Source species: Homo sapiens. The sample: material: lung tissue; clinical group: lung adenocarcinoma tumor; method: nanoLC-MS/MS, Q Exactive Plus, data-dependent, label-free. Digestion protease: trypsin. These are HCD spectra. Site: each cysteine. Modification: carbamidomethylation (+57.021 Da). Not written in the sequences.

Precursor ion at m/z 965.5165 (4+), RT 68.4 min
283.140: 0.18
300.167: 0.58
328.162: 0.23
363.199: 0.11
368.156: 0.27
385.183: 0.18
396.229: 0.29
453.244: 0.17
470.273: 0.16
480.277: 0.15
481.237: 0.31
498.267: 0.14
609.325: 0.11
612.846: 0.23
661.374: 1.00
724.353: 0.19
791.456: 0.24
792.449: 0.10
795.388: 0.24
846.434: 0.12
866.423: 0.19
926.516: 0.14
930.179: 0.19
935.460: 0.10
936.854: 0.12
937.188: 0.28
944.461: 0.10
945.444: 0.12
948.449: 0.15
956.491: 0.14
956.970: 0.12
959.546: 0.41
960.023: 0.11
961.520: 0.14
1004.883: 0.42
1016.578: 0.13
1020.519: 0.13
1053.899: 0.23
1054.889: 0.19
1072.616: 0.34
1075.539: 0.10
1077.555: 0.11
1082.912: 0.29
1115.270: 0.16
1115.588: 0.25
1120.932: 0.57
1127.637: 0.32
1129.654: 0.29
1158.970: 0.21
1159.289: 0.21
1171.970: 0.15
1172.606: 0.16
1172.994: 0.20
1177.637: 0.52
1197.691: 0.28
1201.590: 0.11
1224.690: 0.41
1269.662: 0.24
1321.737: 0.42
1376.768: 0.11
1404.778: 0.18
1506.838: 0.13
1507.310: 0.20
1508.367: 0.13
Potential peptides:
1. GGNVGINSFGFGGSNVHIILRPNTQPPPAPAPHATLPR picked at isotope +1 | 65%
2. GGNVGINSFGFGGSNVHIILRPN(deam)TQPPPAPAPHATLPR | 10%
Observed mass: 3858.037 Da (M+1 peak)
Explained peaks (top candidate): y13++ = 661.374; a4+ = 300.167; y32+++ = 1120.932; y34+++ = 1177.637; y29+++ = 1004.883; y13+ = 1321.737; y9+ = 959.546; y12+ = 1224.690; y20++ = 1072.616; y11+ = 1127.637; b6-NH3+ = 481.237; y31+++ = 1082.912; y7++ = 396.229; y22++ = 1197.691; y27+++ iso1 = 937.188; b5-NH3+ = 368.156; y7+ = 791.456; y12++ = 612.846; b4+ = 328.162; y30+++ = 1053.899; y27++ = 1404.778; b5+ = 385.183; a6+ = 470.273; y9++ = 480.277; b6+ = 498.267; y29++ = 1506.838; y27+++ = 936.854; b25+++ = 846.434